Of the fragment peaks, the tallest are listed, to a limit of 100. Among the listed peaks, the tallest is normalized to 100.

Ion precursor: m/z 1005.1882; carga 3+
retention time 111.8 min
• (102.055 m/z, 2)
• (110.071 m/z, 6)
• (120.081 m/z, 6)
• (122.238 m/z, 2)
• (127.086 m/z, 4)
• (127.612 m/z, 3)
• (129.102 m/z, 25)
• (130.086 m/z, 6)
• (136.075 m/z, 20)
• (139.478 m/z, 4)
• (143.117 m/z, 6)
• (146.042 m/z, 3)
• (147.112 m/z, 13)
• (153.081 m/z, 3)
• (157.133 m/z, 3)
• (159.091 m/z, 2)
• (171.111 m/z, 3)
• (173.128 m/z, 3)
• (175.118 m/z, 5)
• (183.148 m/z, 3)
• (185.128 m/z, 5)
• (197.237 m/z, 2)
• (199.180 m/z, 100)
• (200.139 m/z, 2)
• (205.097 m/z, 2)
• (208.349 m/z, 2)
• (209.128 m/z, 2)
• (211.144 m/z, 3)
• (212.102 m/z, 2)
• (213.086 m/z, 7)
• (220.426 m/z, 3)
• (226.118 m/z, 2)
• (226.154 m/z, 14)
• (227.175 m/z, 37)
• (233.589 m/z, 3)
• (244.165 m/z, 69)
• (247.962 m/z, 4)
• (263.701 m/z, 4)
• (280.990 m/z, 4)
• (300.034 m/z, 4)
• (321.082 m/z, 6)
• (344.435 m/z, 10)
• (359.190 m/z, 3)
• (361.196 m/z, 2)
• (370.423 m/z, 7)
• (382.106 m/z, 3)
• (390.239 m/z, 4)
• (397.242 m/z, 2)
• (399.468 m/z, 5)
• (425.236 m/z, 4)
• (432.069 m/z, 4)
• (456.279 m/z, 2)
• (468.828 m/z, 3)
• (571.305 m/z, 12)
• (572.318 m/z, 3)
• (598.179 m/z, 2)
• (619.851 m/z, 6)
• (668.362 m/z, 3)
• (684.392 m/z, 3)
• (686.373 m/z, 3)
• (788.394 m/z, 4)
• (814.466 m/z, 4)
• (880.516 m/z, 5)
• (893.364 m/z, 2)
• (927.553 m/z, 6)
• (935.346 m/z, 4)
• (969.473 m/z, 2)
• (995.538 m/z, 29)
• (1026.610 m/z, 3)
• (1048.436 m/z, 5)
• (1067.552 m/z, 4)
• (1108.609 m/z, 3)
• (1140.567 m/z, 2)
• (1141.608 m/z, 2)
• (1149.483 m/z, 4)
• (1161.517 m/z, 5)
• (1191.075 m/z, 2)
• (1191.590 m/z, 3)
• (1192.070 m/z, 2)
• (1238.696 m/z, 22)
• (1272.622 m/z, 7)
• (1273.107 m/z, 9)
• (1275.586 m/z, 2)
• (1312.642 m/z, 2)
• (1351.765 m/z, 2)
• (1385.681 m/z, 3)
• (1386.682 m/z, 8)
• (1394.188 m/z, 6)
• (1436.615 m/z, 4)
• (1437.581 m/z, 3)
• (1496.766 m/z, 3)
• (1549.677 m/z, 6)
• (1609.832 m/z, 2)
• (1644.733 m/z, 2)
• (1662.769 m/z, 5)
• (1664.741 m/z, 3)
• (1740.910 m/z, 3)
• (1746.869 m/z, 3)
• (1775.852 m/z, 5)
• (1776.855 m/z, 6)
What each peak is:
mz,ion
147.112,y1+ +K
244.165,y2+ +P
359.190,y3+ +D
686.373,y6+ +DIV
814.466,y7+ +K
927.553,y8+ +I
1026.610,y9+ +V
1238.696,y11+ +PD
619.851,y11++
1351.765,y12+ +I
995.538,y18++
1312.642,y24++
1394.188,y25++ +Y
227.175,b2+ +II
390.239,b3+ +Y
1161.517,b10+
1662.769,b15+
1775.852,b16+ +I
1385.681,b25++
129.102,y1-H2O+
130.086,y1-NH3+
226.154,y2-H2O+
668.362,y6-H2O+
893.364,b8-H2O+
1644.733,b15-H2O+
199.180,a2+
183.148,int(IP-CO)
211.144,int(IP)
213.086,int(PD)
382.106,int(YCD)
425.236,int(IPDV)
456.279,int(DVIK)
102.055,E immonium
110.071,H immonium
136.075,Y immonium
1776.855,b16+ iso1
Possible peptides:
#1 IIYCDTDSIHLTGTEIPDVIKDIVDPK 99%
Molecular formula: C134H217N31O45S
Monoisotopic mass: 3012.5366 Da
Precursor mass error: +2.1 ppm
Backbone bonds with an ion: 13 of 26
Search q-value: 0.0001
Protein match: DNA polymerase (2, P03680)
Protein positions: 452-478
Precursor neutral mass: 3012.543 Da
Stretches of unproven order: C4-I9, L11-E15, P17-D18, D22-V24

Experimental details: A multicistronic plasmid carrying several genes relevant to a synthetic cell, forming a partial minimal genome, was expressed in the recombinant PURE cell-free system. Recorded for this sample: material: cell-free expression reaction (PURE system); time: 16 h at 37 °C; extract: tryptic digest. Digestion protease: trypsin. Instrument for these spectra: Q Exactive.